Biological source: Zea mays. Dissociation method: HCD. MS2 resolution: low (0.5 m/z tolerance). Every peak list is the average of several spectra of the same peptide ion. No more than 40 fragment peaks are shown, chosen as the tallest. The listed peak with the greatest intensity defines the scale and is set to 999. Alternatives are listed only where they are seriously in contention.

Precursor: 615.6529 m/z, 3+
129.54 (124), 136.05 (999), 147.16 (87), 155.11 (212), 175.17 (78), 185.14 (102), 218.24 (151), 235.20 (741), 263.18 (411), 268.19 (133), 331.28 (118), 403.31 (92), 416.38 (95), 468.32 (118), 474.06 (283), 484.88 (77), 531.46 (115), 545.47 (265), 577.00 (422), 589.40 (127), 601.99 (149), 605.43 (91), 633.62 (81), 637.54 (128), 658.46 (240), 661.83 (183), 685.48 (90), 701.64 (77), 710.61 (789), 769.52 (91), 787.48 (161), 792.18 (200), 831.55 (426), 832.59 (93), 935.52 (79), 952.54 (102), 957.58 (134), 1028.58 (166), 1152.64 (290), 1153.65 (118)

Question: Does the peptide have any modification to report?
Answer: No, nothing to report.

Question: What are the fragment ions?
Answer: {"136.05": "immonium Y", "710.61": "y_13^2+", "235.20": "a_2", "831.55": "y_7", "577.00": "y_10^2+", "263.18": "b_2", "1152.64": "y_10", "474.06": "y_13^3+", "792.18": "y_14^2+", "661.83": "y_12^2+", "218.24": "y_2", "1153.65": "y_10 M+1", "468.32": "y_4", "331.28": "y_3", "416.38": "y_7^2+", "832.59": "y_7 M+1", "605.43": "y_5", "147.16": "y_1", "633.62": "y_11^2+", "484.88": "y_8^2+", "701.64": "y_13-18^2+"}

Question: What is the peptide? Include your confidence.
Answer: VYYPGLPSHPEHHIAK - near certain, 99%

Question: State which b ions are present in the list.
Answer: b2.

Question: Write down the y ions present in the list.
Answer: y1, y2, y3, y4, y5, y7, y8, y10, y11, y12, y13 and y14.

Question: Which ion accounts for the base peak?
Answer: The peak at m/z 136.05 comes from immonium Y, that is, the immonium ion of tyrosine.